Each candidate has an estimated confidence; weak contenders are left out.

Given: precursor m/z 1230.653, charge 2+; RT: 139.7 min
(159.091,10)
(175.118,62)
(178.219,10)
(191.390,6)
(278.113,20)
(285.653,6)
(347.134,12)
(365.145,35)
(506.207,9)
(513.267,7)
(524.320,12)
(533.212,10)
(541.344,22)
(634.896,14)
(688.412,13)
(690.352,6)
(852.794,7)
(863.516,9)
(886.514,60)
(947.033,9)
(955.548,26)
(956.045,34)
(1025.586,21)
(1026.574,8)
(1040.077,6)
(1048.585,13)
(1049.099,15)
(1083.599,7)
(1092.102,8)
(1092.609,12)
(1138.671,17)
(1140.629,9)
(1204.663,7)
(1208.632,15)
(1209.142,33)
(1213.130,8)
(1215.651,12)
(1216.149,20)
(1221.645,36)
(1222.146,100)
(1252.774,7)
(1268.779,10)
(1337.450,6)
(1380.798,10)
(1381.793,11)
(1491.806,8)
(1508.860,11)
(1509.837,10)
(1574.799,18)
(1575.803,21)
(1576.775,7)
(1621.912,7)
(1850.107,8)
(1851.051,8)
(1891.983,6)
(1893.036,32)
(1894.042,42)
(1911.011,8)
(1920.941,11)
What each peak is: 175.118 (y1 +R), 541.344 (y5), 688.412 (y6 +F), 886.514 (y8 +PT), 1268.779 (y11 +LLR), 634.896 (y11++), 955.548 (y17++), 1048.585 (y18++ +W), 1092.102 (y19++ +S), 278.113 (b2 +YN), 365.145 (b3 +S), 1574.799 (b13), 524.320 (y5-NH3), 1025.586 (y9-NH3), 1138.671 (y10-NH3), 1380.798 (y12-NH3), 1508.860 (y13-NH3), 947.033 (y17-NH3++), 1040.077 (y18-NH3++), 347.134 (b3-H2O), 533.212 (b4-H2O), 1221.645 (parent-H2O++), 1222.146 (parent-NH3++), 513.267 (internal PSSLQ), 159.091 (imm. W), 956.045 (y17++ 13C), 1092.609 (y19++ 13C), 1381.793 (y12-NH3 13C), 1575.803 (b13 13C)
Sequences that fit:
1) YNSWPSSLQELLRPTFPGVIR - 90%
Mods: none
Monoisotopic mass: 2459.2961 Da
Intensity explained: 65%
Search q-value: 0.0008
Protein: UDP-glucose:glycoprotein glucosyltransferase 1 (UGGT1, Q9NYU2)
Measured neutral mass: 2459.291 Da
Order taken from the database: Y1-N2, P5-E10, L11-R13, P14-T15, P17-I20

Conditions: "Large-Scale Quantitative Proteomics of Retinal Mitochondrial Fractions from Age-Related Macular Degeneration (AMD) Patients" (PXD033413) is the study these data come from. Biological source: Homo sapiens. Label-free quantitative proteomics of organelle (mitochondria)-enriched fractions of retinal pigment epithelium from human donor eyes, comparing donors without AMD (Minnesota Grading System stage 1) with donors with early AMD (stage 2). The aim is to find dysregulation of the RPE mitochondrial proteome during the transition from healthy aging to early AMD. Proteolytic enzyme: trypsin. Mass spectrometer used: Orbitrap Fusion Lumos.